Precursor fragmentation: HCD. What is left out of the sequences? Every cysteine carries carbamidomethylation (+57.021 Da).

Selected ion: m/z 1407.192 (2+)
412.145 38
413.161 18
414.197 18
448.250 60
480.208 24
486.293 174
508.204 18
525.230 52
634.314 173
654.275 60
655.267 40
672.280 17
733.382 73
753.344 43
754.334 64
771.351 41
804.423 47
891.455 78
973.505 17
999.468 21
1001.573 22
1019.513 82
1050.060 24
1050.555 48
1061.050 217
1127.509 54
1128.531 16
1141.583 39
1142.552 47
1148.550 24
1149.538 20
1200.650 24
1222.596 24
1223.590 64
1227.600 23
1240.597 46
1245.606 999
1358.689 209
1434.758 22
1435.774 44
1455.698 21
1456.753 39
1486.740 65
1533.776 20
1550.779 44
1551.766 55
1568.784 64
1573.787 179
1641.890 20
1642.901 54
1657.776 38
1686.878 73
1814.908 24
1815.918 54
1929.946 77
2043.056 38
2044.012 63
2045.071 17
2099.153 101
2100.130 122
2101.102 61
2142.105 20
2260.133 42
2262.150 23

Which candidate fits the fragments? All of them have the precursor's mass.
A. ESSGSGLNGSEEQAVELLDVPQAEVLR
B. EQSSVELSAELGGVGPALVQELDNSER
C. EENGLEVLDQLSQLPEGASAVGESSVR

Option: C; peptide: EENGLEVLDQLSQLPEGASAVGESSVR. b and y ions matched in the spectrum: 0 for A, 0 for B and 23 for C.

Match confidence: 99%
Fragment annotation:
448.250: y(4)+
634.314: y(6)+
733.382: y(7)+
804.423: y(8)+
891.455: y(9)+
1019.513: y(11)+
1148.550: y(12)+
1245.606: y(13)+
1358.689: y(14)+
1486.740: y(15)+
1573.787: y(16)+
1686.878: y(17)+
1814.908: y(18)+
1929.946: y(19)+
2043.056: y(20)+
2142.105: y(21)+
672.280: b(6)+
771.351: b(7)+
999.468: b(9)+
1127.509: b(10)+
1240.597: b(11)+
1455.698: b(13)+
1568.784: b(14)+
1227.600: y(13)-H2O+
412.145: b(4)-H2O+
525.230: b(5)-H2O+
654.275: b(6)-H2O+
655.267: b(6)-NH3+
753.344: b(7)-H2O+
754.334: b(7)-NH3+
1222.596: b(11)-H2O+
1223.590: b(11)-NH3+
1550.779: b(14)-H2O+
1551.766: b(14)-NH3+
414.197: internal ENGL